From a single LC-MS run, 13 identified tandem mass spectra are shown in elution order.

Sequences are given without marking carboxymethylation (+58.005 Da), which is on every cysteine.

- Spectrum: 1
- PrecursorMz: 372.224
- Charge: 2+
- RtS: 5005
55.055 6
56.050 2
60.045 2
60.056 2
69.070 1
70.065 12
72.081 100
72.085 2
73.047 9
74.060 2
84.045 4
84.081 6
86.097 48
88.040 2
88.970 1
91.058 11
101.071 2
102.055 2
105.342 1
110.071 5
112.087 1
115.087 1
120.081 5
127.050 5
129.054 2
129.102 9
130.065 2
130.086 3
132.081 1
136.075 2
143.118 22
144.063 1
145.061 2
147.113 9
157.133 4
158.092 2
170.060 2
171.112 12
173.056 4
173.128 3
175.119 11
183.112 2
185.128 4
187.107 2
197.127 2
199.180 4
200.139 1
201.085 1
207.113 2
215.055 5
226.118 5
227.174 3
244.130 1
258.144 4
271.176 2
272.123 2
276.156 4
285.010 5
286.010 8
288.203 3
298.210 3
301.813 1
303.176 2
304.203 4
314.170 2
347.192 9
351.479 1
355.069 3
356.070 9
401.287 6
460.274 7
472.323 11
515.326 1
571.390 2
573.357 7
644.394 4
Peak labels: 175.119 y1 | 288.203 y2 | 401.287 y3 | 472.323 y4 | 571.390 y5 | 173.056 b2 | 272.123 b3 | 158.092 y1-NH3 | 271.176 y2-NH3 | 145.061 a2 | 244.130 a3 | 143.118 internal VA-CO | 157.133 internal AI-CO | 171.112 internal VA | 185.128 internal AI | 199.180 internal II-CO | 227.174 internal II | 298.210 internal AII | 72.081 imm V | 86.097 imm L/I | 88.040 imm D | 112.087 imm R-NH3
Leading candidate: GDVAIIR (95%)

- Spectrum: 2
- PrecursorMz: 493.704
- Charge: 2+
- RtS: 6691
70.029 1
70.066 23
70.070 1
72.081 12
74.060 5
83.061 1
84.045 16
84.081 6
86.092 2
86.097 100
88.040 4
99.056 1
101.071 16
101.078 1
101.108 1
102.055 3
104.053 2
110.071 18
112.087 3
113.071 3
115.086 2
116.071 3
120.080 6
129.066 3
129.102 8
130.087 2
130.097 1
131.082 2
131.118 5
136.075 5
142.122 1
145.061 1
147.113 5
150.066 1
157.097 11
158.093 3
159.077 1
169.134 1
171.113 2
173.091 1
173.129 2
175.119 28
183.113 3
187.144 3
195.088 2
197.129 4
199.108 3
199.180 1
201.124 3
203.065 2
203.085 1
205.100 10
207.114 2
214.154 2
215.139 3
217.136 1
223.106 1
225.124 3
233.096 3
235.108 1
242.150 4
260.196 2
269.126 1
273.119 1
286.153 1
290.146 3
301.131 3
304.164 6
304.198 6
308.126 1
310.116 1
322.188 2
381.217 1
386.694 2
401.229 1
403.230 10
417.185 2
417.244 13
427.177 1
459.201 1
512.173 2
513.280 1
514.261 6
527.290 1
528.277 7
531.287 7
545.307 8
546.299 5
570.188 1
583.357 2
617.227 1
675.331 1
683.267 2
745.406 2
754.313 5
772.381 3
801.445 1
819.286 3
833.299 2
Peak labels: 147.113 y1 | 308.126 y2 | 570.188 y4 | 683.267 y5 | 754.313 y6 | 233.096 b2 | 129.102 y1-H2O | 130.087 y1-NH3 | 74.060 a1 | 205.100 a2 | 84.081 imm K-NH3 | 86.097 imm L/I | 101.108 imm K | 104.053 imm M
Leading candidate: TMALCTCK (99%)

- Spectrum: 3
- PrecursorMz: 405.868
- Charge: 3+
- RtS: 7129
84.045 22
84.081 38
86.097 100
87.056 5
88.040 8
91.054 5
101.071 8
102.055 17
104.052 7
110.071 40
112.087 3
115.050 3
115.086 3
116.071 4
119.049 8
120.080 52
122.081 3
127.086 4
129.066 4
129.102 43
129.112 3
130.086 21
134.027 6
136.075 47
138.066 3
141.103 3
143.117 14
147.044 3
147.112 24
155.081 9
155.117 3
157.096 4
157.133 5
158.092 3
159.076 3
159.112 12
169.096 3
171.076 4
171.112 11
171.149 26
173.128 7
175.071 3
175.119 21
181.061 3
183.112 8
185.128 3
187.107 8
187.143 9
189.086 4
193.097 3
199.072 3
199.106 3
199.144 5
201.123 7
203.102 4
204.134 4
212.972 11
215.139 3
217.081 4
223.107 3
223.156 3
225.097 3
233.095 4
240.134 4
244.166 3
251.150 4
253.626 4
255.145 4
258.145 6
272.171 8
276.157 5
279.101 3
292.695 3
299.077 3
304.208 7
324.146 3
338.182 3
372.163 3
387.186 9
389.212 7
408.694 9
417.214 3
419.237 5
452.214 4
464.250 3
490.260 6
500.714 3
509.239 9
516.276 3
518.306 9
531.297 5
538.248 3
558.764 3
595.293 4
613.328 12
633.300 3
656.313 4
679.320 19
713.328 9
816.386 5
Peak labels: 175.119 y1 | 272.171 y2 | 419.237 y3 | 518.306 y4 | 679.320 y5 | 816.386 y6 | 408.694 y6(2+) | 452.214 y7(2+) | 509.239 y8(2+) | 558.764 y9(2+) | 199.144 b2 | 158.092 y1-NH3 | 255.145 y2-NH3 | 500.714 y8-NH3(2+) | 171.149 a2 | 87.056 imm N | 110.071 imm H | 112.087 imm R-NH3 | 120.080 imm F | 129.112 imm R
Leading candidate: VVNSHCVFPR (99%)

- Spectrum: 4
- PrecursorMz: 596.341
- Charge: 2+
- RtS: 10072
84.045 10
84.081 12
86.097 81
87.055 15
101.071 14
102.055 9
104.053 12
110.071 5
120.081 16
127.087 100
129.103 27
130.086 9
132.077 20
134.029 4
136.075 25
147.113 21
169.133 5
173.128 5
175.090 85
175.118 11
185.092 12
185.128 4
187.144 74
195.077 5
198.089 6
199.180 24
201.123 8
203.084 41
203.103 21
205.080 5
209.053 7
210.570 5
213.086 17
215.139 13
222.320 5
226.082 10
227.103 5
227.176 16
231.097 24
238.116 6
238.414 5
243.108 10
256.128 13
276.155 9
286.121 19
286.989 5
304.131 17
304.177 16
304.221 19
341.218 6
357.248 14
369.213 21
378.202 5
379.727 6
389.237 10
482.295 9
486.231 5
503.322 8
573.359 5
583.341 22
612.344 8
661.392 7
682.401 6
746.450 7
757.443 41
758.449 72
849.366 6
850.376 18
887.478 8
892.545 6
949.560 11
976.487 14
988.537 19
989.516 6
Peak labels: 147.113 y1 | 357.248 y3 | 583.341 y5 | 682.401 y6 | 892.545 y8 | 949.560 y9 | 243.108 b2 | 129.103 y1-H2O | 130.086 y1-NH3 | 226.082 b2-NH3 | 87.055 a1 | 84.045 imm E-H2O | 84.081 imm K-NH3 | 86.097 imm L/I | 101.071 imm Q | 102.055 imm E
Leading candidate: NQGPIVPEPLK (99%)
Probable co-eluting peptide: AMTEPSALIEK/2 at m/z 595.31, with 203.084 b2 | 276.155 y2 | 304.131 b3 | 389.237 y3 | 573.359 y5 | 757.443 y7

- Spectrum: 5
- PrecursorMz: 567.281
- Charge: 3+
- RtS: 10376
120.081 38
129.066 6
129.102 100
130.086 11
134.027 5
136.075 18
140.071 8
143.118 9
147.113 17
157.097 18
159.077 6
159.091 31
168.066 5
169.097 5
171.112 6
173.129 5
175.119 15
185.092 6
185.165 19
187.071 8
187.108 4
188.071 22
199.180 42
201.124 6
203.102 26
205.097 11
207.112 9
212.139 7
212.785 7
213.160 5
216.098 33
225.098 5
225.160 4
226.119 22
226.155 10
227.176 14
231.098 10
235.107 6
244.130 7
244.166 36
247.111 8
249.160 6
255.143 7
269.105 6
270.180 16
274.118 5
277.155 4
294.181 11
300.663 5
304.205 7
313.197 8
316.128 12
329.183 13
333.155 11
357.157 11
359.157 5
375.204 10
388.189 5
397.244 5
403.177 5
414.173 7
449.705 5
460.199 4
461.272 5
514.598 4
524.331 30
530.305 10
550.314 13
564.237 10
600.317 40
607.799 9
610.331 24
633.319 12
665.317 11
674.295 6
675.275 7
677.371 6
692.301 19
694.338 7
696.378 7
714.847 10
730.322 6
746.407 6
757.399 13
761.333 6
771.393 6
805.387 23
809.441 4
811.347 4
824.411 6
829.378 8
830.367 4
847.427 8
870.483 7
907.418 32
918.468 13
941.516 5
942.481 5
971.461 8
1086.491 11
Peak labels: 147.113 y1 | 610.331 y5 | 757.399 y6 | 870.483 y7 | 941.516 y8 | 231.098 b2 | 129.102 y1-H2O | 130.086 y1-NH3 | 203.102 a2 | 120.081 imm F
Leading candidate: TEGDSPATALFPQTHK (90%)
Probable co-eluting peptide: GVIVDKDFSHPQMPK/3 at m/z 566.63, with 157.097 b2 | 244.166 y2 | 270.180 b3 | 375.204 y3 | 600.317 y5 | 824.411 y7

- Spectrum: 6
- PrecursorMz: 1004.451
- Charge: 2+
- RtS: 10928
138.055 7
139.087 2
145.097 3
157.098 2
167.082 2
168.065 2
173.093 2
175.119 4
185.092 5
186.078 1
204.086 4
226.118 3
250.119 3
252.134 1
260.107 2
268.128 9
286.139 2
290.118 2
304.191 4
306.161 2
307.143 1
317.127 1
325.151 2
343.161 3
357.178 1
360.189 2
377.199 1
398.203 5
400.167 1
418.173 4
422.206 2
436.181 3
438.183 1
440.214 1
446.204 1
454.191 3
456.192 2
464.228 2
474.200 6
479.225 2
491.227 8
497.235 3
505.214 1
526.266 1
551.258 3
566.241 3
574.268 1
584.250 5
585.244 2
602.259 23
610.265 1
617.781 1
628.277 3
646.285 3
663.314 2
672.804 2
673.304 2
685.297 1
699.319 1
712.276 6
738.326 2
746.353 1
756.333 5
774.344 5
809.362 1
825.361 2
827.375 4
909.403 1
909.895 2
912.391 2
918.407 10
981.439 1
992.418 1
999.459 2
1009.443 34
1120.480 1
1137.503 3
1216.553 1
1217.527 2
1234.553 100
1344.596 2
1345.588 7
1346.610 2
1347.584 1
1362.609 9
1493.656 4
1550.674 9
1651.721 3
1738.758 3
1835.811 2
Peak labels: 175.119 y1 | 306.161 y2 | 377.199 y3 | 464.228 y4 | 551.258 y5 | 712.276 y6 | 825.361 y7 | 912.391 y8 | 1009.443 y9 | 1137.503 y10 | 1234.553 y11 | 617.781 y11(2+) | 1362.609 y12 | 1493.656 y13 | 1550.674 y14 | 1651.721 y15 | 1738.758 y16 | 1835.811 y17 | 918.407 y17(2+) | 173.093 b2 | 357.178 b4 | 646.285 b7 | 774.344 b8 | 999.459 b10 | 992.418 y9-NH3 | 1120.480 y10-NH3 | 1216.553 y11-H2O | 1217.527 y11-NH3 | 1344.596 y12-H2O | 1345.588 y12-NH3 | 672.804 y12-H2O(2+) | 673.304 y12-NH3(2+) | 738.326 y13-H2O(2+) | 909.403 y17-H2O(2+) | 909.895 y17-NH3(2+) | 252.134 b3-H2O | 440.214 b5-H2O | 497.235 b6-H2O | 628.277 b7-H2O | 756.333 b8-H2O | 981.439 b10-H2O | 145.097 a2 | 746.353 a8 | 157.098 internal PS-CO | 167.082 internal PS-H2O | 185.092 internal PS | 226.118 internal QP | 260.107 internal MQ | 268.128 internal PST-H2O | 286.139 internal PST | 290.118 internal TGM | 317.127 internal GMQ | 343.161 internal PSTG | 418.173 internal TGMQ | 474.200 internal PSTGM | 602.259 internal PSTGMQ
Leading candidate: TAPSTGMQPQPSLCSSAMR (99%)

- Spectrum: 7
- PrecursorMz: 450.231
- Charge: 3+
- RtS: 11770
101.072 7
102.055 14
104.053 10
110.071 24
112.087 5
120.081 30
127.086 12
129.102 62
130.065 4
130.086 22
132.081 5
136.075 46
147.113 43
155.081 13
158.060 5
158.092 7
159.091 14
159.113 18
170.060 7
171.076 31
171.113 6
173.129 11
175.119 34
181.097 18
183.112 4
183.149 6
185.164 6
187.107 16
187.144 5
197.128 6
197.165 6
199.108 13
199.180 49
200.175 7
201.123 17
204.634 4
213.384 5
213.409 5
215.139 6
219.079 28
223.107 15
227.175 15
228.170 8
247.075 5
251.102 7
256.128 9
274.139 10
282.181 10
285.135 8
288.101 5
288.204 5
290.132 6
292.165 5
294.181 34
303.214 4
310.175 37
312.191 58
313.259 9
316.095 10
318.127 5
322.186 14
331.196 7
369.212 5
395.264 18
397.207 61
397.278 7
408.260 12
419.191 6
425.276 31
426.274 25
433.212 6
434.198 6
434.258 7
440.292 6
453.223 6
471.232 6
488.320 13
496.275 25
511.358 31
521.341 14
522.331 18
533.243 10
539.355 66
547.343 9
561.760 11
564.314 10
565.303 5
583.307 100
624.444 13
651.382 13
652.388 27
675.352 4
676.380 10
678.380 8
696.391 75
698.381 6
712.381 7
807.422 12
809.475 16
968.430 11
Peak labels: 175.119 y1 | 303.214 y2 | 434.258 y3 | 547.343 y4 | 676.380 y5 | 807.422 y6 | 968.430 y7 | 533.243 y8(2+) | 561.760 y9(2+) | 227.175 b2 | 158.092 y1-NH3 | 199.180 a2 | 102.055 imm E | 104.053 imm M | 112.087 imm R-NH3
Leading candidate: LLGPCMEIMKR (90%)
Probable co-eluting peptide: KVPTIILSVSYK/3 at m/z 449.95, with 147.113 y1 | 228.170 b2 | 310.175 y2 | 397.207 y3 | 426.274 b4 | 496.275 y4 | 539.355 b5 | 583.307 y5 | 696.391 y6 | 809.475 y7

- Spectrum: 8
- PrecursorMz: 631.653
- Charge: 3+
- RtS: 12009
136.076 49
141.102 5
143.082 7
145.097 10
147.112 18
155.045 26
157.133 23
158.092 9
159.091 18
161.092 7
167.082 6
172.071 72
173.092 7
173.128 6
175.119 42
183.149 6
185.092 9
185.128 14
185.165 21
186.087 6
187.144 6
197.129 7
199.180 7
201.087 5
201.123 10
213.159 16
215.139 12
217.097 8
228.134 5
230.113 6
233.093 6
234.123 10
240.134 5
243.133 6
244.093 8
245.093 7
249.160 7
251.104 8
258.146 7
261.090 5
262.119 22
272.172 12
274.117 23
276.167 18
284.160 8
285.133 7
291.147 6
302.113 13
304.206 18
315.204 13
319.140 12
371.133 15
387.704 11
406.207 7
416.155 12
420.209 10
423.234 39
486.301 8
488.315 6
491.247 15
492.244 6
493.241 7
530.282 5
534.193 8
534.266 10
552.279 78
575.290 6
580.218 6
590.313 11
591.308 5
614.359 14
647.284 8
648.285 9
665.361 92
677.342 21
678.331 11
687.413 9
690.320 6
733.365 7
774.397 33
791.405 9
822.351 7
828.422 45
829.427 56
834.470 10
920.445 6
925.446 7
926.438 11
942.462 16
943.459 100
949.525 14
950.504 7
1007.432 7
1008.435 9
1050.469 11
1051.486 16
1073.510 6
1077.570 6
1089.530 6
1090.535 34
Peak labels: 147.112 y1 | 420.209 y4 | 491.247 y5 | 590.313 y6 | 677.342 y7 | 774.397 y8 | 387.704 y8(2+) | 733.365 b6 | 258.146 y2-H2O | 173.092 y3-H2O(2+) | 284.160 b3-H2O | 943.459 b8-H2O | 161.092 a2
Leading candidate: STLFHFVEGTPSVAGSEK (90%)

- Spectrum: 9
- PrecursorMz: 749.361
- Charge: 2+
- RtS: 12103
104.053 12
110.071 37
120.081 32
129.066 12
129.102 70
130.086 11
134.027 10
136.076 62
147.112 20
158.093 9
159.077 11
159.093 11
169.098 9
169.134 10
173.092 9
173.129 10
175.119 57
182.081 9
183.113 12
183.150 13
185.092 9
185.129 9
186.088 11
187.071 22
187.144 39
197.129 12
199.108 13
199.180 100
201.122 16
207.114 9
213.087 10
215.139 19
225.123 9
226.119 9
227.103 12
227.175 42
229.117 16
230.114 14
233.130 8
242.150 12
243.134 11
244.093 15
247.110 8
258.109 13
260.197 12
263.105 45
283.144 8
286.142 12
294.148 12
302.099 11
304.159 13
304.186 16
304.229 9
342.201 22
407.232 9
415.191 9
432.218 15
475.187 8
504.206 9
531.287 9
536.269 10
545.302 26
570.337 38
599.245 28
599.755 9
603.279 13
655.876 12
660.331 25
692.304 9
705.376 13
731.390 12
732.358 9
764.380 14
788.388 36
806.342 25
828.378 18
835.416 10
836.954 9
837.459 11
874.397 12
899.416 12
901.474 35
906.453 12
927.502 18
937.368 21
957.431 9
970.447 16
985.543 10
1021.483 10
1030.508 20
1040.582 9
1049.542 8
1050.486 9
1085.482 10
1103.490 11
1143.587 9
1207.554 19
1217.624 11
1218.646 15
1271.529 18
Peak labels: 147.112 y1 | 294.148 y2 | 407.232 y3 | 536.269 y4 | 828.378 y6 | 899.416 y7 | 970.447 y8 | 1085.482 y9 | 1271.529 y11 | 227.175 b2 | 342.201 b3 | 129.102 y1-H2O | 130.086 y1-NH3 | 764.380 y6-CH4SO | 835.416 y7-CH4SO | 906.453 y8-CH4SO | 1021.483 y9-CH4SO | 199.180 a2 | 258.109 internal ADA | 302.099 internal DAD | 104.053 imm M | 136.076 imm Y
Leading candidate: LLDADAAYEELM(+15.99)K (99%)
Probable co-eluting peptide: IDDGHRLCNDLMNCVQER/3 at m/z 749.66, with 175.119 y1 | 229.117 b2 | 304.159 y2 | 432.218 y3 | 531.287 y4 | 692.304 y5 | 806.342 y6

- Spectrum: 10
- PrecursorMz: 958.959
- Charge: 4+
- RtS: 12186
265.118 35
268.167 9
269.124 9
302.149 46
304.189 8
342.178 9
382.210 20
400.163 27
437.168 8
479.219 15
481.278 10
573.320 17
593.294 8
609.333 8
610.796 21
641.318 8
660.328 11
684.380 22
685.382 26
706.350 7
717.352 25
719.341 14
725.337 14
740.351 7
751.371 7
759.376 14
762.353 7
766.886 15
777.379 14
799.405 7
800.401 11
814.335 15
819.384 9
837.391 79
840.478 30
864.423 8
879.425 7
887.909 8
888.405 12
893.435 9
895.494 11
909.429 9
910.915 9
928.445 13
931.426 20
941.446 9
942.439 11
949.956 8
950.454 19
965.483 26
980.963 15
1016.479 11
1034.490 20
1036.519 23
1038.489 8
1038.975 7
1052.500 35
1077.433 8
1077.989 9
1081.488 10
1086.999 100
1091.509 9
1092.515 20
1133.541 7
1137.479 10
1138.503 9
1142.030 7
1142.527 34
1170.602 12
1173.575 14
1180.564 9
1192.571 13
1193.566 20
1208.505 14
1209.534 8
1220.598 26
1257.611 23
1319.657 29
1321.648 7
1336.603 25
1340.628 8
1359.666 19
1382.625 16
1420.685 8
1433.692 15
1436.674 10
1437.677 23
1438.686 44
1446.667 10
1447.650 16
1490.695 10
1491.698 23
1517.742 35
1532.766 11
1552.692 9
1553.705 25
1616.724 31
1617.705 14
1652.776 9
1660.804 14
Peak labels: 740.351 y8 | 837.391 y9 | 965.483 y10 | 1036.519 y11 | 1173.575 y12 | 1359.666 y13 | 887.909 y17(2+) | 931.426 y18(2+) | 980.963 y19(2+) | 1086.999 y21(2+) | 706.350 b7 | 777.379 b8 | 864.423 b9 | 1052.500 b11 | 1220.598 b13 | 610.796 b13(2+) | 1319.657 b14 | 660.328 b14(2+) | 1433.692 b15 | 717.352 b15(2+) | 1532.766 b16 | 766.886 b16(2+) | 1660.804 b17 | 819.384 y9-H2O | 1077.989 y21-H2O(2+) | 1142.030 y22-H2O(2+) | 1142.527 y22-NH3(2+) | 1382.625 y27-NH3(2+) | 759.376 b8-H2O | 1034.490 b11-H2O | 928.445 b19-NH3(2+) | 268.167 internal PAV | 342.178 internal NVQ | 382.210 internal PAVN | 481.278 internal PAVNV | 609.333 internal PAVNVQ | 888.405 y17(2+) iso1
Leading candidate: SPSPTVHASSTPAVNVQPDVSGGWDWHAKPGGFGMGSK (99%)

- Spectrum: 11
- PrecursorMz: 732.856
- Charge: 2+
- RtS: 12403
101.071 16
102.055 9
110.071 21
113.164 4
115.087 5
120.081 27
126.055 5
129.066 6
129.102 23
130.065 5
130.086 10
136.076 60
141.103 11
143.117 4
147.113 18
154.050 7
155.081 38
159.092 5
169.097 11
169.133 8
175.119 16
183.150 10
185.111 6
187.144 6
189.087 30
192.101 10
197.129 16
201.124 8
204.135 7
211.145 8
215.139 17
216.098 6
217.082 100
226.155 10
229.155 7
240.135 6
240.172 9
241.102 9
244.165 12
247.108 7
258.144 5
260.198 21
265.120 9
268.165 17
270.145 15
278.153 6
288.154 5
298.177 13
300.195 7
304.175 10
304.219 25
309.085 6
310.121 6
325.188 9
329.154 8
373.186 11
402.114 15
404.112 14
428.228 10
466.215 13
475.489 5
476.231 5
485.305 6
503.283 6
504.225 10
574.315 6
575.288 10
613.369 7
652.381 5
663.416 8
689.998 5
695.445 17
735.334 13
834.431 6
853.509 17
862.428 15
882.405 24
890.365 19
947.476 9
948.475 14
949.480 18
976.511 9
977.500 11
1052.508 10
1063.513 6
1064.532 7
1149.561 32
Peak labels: 147.113 y1 | 260.198 y2 | 503.283 y5 | 574.315 y6 | 735.334 y7 | 882.405 y8 | 1052.508 y10 | 1149.561 y11 | 575.288 y11(2+) | 217.082 b2 | 129.102 y1-H2O | 130.086 y1-NH3 | 189.087 a2 | 288.154 a3 | 268.165 internal PGI | 102.055 imm E | 120.081 imm F
Leading candidate: SEVPGIFCAGADLK (99%)

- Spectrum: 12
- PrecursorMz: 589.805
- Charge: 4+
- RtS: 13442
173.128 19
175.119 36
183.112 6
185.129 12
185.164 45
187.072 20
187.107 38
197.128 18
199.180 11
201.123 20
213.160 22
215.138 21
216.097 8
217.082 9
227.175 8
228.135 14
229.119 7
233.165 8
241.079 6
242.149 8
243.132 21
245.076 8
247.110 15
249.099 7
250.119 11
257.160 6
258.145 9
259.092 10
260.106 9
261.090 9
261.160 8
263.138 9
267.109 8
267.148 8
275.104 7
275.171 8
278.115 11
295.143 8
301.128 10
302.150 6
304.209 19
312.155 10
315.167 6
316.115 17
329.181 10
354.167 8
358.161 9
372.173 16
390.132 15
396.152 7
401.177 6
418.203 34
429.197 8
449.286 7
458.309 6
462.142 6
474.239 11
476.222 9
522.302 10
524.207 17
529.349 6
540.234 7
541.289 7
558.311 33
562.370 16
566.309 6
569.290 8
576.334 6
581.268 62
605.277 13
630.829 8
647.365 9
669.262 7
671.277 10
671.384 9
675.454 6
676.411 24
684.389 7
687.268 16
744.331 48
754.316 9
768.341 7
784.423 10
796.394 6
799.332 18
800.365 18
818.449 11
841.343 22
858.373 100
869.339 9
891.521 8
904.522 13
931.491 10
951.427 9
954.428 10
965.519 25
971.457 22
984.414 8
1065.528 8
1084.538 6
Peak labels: 275.171 y2 | 576.334 y5 | 647.365 y6 | 784.423 y7 | 931.491 y8 | 566.309 y10(2+) | 630.829 y11(2+) | 267.109 b2 | 396.152 b3 | 524.207 b4 | 671.277 b5 | 799.332 b6 | 257.160 y2-H2O | 258.145 y2-NH3 | 558.311 y5-H2O | 249.099 b2-H2O
Leading candidate: EHEQFQLAIESLFHATSLQK (90%)

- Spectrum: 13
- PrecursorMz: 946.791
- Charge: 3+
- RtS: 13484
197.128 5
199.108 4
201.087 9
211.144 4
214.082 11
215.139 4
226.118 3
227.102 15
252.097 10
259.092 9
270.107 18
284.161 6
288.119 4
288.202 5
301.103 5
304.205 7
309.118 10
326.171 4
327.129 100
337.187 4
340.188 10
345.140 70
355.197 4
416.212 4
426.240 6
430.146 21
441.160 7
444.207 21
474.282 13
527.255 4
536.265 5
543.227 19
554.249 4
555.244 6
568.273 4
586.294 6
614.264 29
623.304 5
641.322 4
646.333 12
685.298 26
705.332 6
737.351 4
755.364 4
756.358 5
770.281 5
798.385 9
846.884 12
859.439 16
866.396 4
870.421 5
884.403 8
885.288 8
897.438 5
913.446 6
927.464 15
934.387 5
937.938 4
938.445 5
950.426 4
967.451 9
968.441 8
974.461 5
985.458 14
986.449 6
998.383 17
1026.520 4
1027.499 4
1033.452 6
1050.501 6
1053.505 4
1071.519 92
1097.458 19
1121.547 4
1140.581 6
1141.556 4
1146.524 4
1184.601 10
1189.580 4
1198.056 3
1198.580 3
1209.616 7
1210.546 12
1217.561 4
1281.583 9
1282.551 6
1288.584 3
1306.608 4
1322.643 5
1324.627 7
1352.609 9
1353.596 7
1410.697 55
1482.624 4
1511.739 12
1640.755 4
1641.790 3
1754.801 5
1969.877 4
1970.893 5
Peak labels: 288.202 y2 | 474.282 y3 | 646.333 y5 | 859.439 y7 | 974.461 y8 | 1071.519 y9 | 536.265 y9(2+) | 1184.601 y10 | 1410.697 y12 | 1511.739 y13 | 1754.801 y15 | 913.446 y16(2+) | 985.458 y18(2+) | 1198.056 y23(2+) | 201.087 b2 | 288.119 b3 | 345.140 b4 | 444.207 b5 | 798.385 b9 | 1198.580 b14 | 1053.505 y9-H2O | 527.255 y9-H2O(2+) | 1189.580 y23-NH3(2+) | 270.107 b3-H2O | 327.129 b4-H2O | 416.212 a5 | 197.128 internal VP | 199.108 internal TP | 211.144 internal IP | 227.102 internal PE | 284.161 internal PVS | 326.171 internal IPD | 340.188 internal PEI | 355.197 internal PVSA
Leading candidate: (+42.01)-ASSGVPVSAAGSANETPEIPDNVGDWLR (99%)

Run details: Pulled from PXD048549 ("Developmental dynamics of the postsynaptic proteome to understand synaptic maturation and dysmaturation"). Organisms in this study: Callithrix jacchus and Mus musculus. Recorded for this sample: health: normal; time: adult; extract: postsynaptic density fraction. The enzyme used for digestion was trypsin. Instrument used: Q Exactive HF-X. Fragmentation used: HCD.